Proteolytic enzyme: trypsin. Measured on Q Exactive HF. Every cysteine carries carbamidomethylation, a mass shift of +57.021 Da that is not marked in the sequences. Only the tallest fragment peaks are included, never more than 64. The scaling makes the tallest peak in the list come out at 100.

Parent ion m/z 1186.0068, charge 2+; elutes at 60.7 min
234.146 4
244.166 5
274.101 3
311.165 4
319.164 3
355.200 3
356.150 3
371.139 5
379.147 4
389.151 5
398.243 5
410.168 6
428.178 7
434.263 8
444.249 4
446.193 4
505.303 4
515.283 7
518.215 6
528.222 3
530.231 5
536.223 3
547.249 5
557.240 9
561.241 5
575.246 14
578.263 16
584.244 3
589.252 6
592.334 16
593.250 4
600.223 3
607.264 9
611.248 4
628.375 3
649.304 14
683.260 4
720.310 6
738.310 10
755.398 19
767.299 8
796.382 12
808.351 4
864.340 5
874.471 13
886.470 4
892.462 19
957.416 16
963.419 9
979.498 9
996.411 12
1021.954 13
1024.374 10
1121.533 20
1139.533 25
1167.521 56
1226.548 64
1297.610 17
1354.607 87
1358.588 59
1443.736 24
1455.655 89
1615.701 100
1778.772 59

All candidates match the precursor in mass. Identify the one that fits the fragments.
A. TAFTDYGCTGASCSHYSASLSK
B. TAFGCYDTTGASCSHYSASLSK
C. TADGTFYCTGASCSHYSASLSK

Pick C, TADGTFYCTGASCSHYSASLSK. The b and y ions that match come to 15 for A, 13 for B and 19 for C.

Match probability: 99%
Peak identities: y_2 234.146 | b_5-H2O 428.178 | y_4 434.263 | b_5 446.193 | y_5 505.303 | b_6-H2O 575.246 | y_6 592.334 | b_6 593.250 | y_12²⁺ 649.304 | b_7-H2O 738.310 | y_7 755.398 | y_15²⁺ 808.351 | y_8 892.462 | y_17²⁺ 963.419 | y_9 979.498 | y_10-H2O 1121.533 | y_10 1139.533 | y_11 1226.548 | y_12 1297.610 | y_13 1354.607 | y_14 1455.655 | y_15 1615.701 | y_16 1778.772